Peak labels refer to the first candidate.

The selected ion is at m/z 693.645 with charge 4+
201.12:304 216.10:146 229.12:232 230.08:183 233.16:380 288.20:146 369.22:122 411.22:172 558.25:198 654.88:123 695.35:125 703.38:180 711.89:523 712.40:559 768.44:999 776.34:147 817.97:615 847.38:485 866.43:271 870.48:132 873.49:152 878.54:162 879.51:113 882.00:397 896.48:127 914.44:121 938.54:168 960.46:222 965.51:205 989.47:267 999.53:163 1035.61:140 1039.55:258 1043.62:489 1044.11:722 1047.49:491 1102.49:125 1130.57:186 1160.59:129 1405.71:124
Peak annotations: y3 +PPR at 369.22, y10 at 1039.55, y12^2 +IR at 654.88, y13^2 +N at 711.89, y14^2 +I at 768.44, y15^2 +V at 817.97, y16^2 +Q at 882.00, y17^2 +L at 938.54, y19^2 +PI at 1043.62, b2 +[Carbamidomethyl]-GD at 230.08, b5 +TNI at 558.25, b8 +KPI at 896.48, y13-NH3^2 at 703.38, y16-NH3^2 at 873.49, int TN at 216.10, y13^2 isotope at 712.40, y19^2 isotope at 1044.11
ID: [Carbamidomethyl]-GDTNIKPILQVINIRPITTGNSPPR
Confidence: 0.20
Runners-up: GD[Carbamidomethyl]TNIKPILQVINIRPITTGNSPPR (0.10)
The peaks do not settle the modification site.

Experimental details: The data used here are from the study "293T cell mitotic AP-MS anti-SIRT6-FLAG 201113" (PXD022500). Sample organism: Homo sapiens. The sample: strain: HEK293T; material: cells; treatment: paclitaxel (mitotic arrest); time: mitosis; medium: DMEM with 10% fetal bovine serum; extract: anti-FLAG immunoprecipitation, in-gel digest. The digestion used trypsin. Setup: Q Exactive HF, HCD.